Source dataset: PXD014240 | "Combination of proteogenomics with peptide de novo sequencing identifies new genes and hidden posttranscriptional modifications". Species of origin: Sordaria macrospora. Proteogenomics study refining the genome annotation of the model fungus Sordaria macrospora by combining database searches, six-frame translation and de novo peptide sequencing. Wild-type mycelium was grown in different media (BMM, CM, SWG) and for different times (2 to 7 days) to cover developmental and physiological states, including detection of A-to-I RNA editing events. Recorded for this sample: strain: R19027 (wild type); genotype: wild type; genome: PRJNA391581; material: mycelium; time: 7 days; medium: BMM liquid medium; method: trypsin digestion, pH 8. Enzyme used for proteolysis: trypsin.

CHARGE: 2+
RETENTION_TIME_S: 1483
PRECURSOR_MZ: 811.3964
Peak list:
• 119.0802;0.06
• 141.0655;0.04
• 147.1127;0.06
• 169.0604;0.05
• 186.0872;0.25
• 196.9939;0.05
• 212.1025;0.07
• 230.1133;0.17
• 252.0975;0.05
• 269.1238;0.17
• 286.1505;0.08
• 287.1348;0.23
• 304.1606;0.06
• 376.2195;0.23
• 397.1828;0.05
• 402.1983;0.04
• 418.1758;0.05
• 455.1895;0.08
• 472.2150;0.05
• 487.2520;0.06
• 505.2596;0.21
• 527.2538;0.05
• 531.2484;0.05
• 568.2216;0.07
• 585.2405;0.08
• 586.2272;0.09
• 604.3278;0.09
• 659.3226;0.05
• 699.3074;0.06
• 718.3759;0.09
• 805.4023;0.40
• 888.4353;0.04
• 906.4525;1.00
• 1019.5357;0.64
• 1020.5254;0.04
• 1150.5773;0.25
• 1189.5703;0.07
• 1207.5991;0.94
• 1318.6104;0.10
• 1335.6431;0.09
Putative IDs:
1. ANTQGMITSNVETQK - 99%
Formula: C65H112N20O26S
Monoisotopic mass: 1620.7777 Da
Explained intensity: 87%
Backbone bonds with an ion: 12 of 14
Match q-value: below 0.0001
Neutral mass: 1620.778 Da
Residues whose order the peaks leave open: A1-N2, T13-Q14
Assigned peaks: 147.1127 [y1]; 169.0604 [b2-NH3]; 186.0872 [b2]; 212.1025 [internal TQ-H2O]; 230.1133 [internal TQ]; 269.1238 [b3-H2O]; 287.1348 [b3]; 376.2195 [y3]; 397.1828 [b4-H2O]; 402.1983 [internal TSNV]; 418.1758 [internal TQGM]; 455.1895 [b5-NH3]; 472.2150 [b5]; 487.2520 [y4-H2O]; 505.2596 [y4]; 585.2405 [b6-H2O]; 586.2272 [b6-NH3]; 604.3278 [y5]; 659.3226 [y12-H2O++]; 699.3074 [b7-NH3]; 718.3759 [y6]; 805.4023 [y7]; 888.4353 [y8-H2O]; 906.4525 [y8]; 1019.5357 [y9]; 1150.5773 [y10]; 1207.5991 [y11]